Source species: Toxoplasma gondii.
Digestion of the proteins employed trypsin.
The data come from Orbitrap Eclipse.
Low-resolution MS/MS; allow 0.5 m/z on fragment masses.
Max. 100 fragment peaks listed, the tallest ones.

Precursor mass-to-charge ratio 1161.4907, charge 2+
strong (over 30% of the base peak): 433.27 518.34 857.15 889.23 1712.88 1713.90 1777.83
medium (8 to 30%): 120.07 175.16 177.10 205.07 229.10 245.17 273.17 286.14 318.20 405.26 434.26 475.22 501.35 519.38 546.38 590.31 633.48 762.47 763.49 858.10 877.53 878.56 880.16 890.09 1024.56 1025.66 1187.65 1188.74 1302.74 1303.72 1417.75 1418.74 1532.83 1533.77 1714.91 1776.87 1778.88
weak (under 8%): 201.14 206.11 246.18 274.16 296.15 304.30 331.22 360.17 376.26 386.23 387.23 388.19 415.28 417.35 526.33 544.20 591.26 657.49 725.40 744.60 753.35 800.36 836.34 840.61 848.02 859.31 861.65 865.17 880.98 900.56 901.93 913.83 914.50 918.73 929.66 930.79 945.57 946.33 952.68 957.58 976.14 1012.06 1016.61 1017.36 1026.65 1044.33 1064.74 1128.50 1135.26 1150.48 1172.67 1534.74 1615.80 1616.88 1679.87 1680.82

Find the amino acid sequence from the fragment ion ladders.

Precursor at m/z 1161.4907 and 2+, hence neutral mass 2320.967 Da.

Take water plus a proton (19.018) as the start and read the y series from the C-terminus:
y1 175.16: +156.14 = R
y2 304.30: +129.14 = E
y3 417.35: +113.05 = L/I
y4 518.34: +100.99 = T
y5 633.48: +115.14 = D
y6 762.47: +128.99 = E
y7 877.53: +115.06 = D
y8 1024.56: +147.03 = F
y9 1187.65: +163.09 = Y
y10 1302.74: +115.09 = D
y11 1417.75: +115.01 = D
y12 1532.83: +115.08 = D
y13 1679.87: +147.04 = a gap consistent with F, or M(+15.99)
y14 1776.87: +97.00 = P
Last y -> MH+ (whole peptide): 545.10 = an unassigned stretch

b series, N-terminal end first, starting from the mass of a proton (1.007):
b2 205.07: +204.06 = tentatively F + G, or G + M(+15.99), order unknown
b3 318.20: +113.13 = L/I
b4 433.27: +115.07 = D
b5 546.38: +113.11 = L/I

Reading, N- to C-terminus: <gap 204.06>LDLP<gap 147.04>DDDYFDEDTLER (unresolved stretches are given as masses). Each L may be isoleucine.

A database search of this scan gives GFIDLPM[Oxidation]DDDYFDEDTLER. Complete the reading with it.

GF accounts for the 204.06 gap (calc. 204.090).
M[Oxidation] accounts for the 147.04 gap (calc. 147.035).
Its calculated mass is 2320.968 Da, and the precursor gives 2320.967.

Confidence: confident, 99%
Labelled peaks: 889.23 is y14 2+; 433.27 is b4; 518.34 is y4; 1777.83 is y14 iso1; 762.47 is y6; 1776.87 is y14; 205.07 is b2; 1024.56 is y8; 1187.65 is y9; 177.10 is a2; 1302.74 is y10; 877.53 is y7; 1025.66 is y8 iso1; 1188.74 is y9 iso1; 1532.83 is y12; 318.20 is b3; 286.14 is y2-H2O; 120.07 is immonium F; 175.16 is y1; 880.16 is y14-H2O 2+; 501.35 is y4-NH3; 1417.75 is y11; 1533.77 is y12 iso1; 519.38 is y4 iso1; 405.26 is a4; 434.26 is b4 iso1; 878.56 is y7 iso1; 1303.72 is y10 iso1; 1418.74 is y11 iso1; 763.49 is y6 iso1; 633.48 is y5; 546.38 is b5; 417.35 is y3; 304.30 is y2; 945.57 is y15 2+; 415.28 is b4-H2O; 1680.82 is y13 iso1; 1679.87 is y13; 840.61 is y13 2+